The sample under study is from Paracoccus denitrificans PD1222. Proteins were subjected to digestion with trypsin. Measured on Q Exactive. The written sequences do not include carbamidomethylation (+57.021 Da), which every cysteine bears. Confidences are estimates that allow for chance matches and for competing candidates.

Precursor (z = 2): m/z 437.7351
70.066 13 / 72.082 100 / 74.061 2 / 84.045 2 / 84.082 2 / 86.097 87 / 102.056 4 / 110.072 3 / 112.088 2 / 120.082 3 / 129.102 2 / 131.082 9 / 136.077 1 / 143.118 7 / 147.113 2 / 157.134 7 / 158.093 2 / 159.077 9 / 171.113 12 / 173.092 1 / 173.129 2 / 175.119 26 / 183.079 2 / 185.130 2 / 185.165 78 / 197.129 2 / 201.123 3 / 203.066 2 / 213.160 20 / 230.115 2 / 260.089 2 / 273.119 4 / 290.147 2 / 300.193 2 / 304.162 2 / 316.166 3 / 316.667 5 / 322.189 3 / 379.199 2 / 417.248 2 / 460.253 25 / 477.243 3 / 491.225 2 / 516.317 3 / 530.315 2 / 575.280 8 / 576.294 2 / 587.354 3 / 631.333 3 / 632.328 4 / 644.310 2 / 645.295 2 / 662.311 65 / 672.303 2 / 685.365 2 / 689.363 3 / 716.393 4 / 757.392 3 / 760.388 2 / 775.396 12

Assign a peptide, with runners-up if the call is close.
1. VLSDGIDR [very high, 99%]

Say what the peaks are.
y1 175.119
y2 290.147
y4 460.253
y5 575.280
y6 662.311
y7 775.396
b2 213.160
b3 300.193
y1-NH3 158.093
y2-NH3 273.119
y7-H2O 757.392
y7-H2O^2+ 379.199
a2 185.165
int(GI-CO) 143.118
int(GI) 171.113
int(LS-CO) 173.129
int(LS) 201.123
int(SD) 203.066
int(SDG) 260.089
imm V 72.082
imm L/I 86.097
imm R-NH3 112.088

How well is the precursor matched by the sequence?
The mass error is +0.1 ppm, as the calculated m/z is 437.7351.

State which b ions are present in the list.
b2 and b3.

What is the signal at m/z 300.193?
It is b3 at m/z 300.193: the first 3 residues (VLS), charge 1+.

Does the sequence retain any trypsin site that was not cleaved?
Zero.